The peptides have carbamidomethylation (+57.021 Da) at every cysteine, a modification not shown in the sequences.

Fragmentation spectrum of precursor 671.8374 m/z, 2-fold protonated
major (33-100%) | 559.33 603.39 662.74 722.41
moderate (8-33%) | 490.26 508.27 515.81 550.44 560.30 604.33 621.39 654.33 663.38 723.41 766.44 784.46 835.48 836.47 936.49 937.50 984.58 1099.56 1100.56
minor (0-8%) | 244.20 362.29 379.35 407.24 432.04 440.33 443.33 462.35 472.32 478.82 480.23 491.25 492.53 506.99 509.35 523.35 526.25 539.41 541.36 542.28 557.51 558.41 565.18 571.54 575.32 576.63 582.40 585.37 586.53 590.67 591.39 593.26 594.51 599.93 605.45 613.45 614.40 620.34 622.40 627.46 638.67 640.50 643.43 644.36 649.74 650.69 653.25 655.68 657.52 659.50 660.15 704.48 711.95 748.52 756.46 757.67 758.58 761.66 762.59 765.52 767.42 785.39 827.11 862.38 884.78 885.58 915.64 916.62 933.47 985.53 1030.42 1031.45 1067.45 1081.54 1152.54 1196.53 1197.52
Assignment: SGVYTIYPWEK
Estimated probability: 0.99
Elemental formula: C65H91N13O18; Mass error: -0.2 ppm; Matched intensity: 69%; Backbone bonds with an ion: 8 of 10; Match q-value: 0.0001; Neutral mass: 1341.660 Da; Order not shown by the fragments: S1-G2, W9-E10
Peaks accounted for:
y5 722.41
p-H2O++ 662.74
y4 559.33
b6-H2O 603.39
y7 936.49
y5 M+1 723.41
b6 621.39
y6 835.48
b7 784.46
y8 1099.56
b7-H2O 766.44
y8++ 550.44
b5-H2O 490.26
y8 M+1 1100.56
b5 508.27
y7 M+1 937.50
b6-H2O M+1 604.33
y6 M+1 836.47
y4 M+1 560.30
b4 407.24
b3 244.20
b7 M+1 785.39
b6 M+1 622.40
b7-H2O M+1 767.42
b10 1196.53
y9++ 599.93
a7 756.46
y3 462.35
b10 M+1 1197.52
y5-H2O 704.48
b5-H2O M+1 491.25
b5 M+1 509.35

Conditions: The biological source of the sample is Magallana gigas. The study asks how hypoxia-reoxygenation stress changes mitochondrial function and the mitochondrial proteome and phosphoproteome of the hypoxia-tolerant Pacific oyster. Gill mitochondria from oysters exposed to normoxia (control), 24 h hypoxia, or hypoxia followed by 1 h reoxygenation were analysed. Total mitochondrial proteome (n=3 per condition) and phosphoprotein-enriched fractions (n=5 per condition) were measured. The sample: material: gill mitochondria; extract: phosphoprotein-enriched mitochondrial proteins. Proteolysis: trypsin. Acquired with CID fragmentation. Fragment m/z values are accurate only to about 0.5.